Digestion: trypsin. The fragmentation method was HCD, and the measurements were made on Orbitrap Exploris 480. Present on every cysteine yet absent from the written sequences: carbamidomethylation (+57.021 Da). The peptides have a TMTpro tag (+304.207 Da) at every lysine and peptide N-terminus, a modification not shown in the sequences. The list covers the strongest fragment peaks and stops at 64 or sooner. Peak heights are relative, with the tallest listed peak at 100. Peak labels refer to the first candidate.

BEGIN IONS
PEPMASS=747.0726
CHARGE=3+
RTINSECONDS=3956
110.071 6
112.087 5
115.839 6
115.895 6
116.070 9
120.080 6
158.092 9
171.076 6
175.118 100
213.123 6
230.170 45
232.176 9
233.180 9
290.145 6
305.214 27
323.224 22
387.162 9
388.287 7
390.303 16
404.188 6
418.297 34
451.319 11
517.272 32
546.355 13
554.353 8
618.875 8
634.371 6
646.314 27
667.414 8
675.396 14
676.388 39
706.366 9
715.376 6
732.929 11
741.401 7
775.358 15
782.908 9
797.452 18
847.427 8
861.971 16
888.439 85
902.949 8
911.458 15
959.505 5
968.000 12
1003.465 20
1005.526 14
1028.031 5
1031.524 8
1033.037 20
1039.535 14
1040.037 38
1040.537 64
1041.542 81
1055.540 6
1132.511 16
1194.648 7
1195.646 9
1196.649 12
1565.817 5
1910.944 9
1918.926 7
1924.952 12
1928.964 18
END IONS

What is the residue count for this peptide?
Residues: 13.

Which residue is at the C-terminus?
R, that is, arginine.

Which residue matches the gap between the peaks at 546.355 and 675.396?
It works out to 129.041, which fits glutamate (E) (residue mass 129.043).

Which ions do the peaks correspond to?
175.118 -> y1 | 290.145 -> y2 | 404.188 -> y3 | 517.272 -> y4 | 646.314 -> y5 | 775.358 -> y6 | 888.439 -> y7 | 1003.465 -> y8 | 1132.511 -> y9 | 782.908 -> y10 2+ | 847.427 -> y11 2+ | 911.458 -> y12 2+ | 418.297 -> b1 | 546.355 -> b2 | 675.396 -> b3 | 554.353 -> b4 2+ | 618.875 -> b5 2+ | 676.388 -> b6 2+ | 732.929 -> b7 2+ | 797.452 -> b8 2+ | 861.971 -> b9 2+ | 158.092 -> y1-NH3 | 387.162 -> y3-NH3 | 902.949 -> y12-NH3 2+ | 390.303 -> a1 | 741.401 -> parent-NH3 3+ | 112.087 -> immonium R-NH3 | 305.214 -> tag ion

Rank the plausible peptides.
LQEKEDLQ(deam)ELNDR
How sure: 99%

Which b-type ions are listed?
b1, b2, b3, b4, b5, b6, b7, b8 and b9.